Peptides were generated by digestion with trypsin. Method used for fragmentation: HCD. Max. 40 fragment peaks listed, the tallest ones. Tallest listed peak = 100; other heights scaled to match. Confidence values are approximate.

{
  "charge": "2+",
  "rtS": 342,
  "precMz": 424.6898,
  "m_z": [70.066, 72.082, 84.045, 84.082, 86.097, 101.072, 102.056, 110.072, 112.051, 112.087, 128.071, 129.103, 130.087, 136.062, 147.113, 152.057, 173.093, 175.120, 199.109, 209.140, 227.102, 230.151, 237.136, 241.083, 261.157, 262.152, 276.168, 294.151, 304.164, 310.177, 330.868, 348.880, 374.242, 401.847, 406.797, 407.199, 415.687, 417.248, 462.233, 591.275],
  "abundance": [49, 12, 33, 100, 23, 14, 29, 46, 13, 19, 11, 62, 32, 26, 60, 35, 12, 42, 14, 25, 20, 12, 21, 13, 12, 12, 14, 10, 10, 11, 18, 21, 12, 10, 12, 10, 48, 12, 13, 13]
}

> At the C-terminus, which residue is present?
Arginine, written R.

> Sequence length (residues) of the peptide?
The peptide has 7 residues.

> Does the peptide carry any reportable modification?
No.

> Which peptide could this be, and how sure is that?
QEESAER
Assignment confidence: good

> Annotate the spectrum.
175.120 is y1 | 304.164 is y2 | 462.233 is y4 | 591.275 is y5 | 241.083 is b2-17 | 101.072 is a1 | 415.687 is p-18^2 | 84.045 is E-18 immonium | 102.056 is E immonium | 112.087 is R-17 immonium

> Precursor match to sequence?
Error in ppm: -2.5 (calculated m/z 424.6909).

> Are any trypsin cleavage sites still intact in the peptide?
Missed sites: 0.

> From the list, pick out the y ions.
y1, y2, y4 and y5.